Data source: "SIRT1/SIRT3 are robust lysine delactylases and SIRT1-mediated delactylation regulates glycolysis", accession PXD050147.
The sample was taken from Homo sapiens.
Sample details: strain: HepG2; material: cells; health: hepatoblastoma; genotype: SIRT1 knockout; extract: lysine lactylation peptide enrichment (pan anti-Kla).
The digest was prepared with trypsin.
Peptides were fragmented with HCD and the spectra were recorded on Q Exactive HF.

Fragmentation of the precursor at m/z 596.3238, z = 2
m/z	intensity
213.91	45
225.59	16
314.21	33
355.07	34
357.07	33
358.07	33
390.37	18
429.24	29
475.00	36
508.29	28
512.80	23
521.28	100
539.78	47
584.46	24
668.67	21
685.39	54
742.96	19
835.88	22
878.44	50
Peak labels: 521.28 is y4, 878.44 is y7 +DNK, 539.78 is y8^2 +K[+72.0211], 314.21 is b2 +LK[+72.0211], 429.24 is b3 +D
Possible sequences:
1. LK[+72.0211]DNKPNYK (0.90)
PTMs: lactylation on K2
Calculated monoisotopic mass: 1190.6295 Da
Precursor error: +2.9 ppm
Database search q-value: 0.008
Protein match: Pescadillo homolog (PES1, O00541)
Position in protein: 107-115
Neutral mass: 1190.633 Da
Order taken from the database: N4-K5, P6-K9